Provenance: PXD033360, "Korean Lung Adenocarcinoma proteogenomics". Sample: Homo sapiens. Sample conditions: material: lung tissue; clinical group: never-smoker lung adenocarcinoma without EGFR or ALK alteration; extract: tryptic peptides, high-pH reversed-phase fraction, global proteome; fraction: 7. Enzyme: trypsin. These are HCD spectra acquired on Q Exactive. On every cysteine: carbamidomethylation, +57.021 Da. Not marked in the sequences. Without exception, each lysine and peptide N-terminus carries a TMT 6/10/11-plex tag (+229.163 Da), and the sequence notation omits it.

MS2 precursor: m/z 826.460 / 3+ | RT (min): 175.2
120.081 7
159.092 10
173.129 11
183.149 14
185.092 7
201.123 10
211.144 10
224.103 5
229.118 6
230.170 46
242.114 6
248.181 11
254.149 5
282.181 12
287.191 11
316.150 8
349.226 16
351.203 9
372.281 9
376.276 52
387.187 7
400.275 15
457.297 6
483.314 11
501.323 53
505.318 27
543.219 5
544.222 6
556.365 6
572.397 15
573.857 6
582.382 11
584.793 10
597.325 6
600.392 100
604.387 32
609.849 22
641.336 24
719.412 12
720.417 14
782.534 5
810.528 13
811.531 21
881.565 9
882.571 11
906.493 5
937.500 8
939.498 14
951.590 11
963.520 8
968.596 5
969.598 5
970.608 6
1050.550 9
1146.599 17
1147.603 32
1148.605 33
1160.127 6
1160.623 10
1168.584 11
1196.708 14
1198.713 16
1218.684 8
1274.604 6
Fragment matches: none
Proposed peptide: none found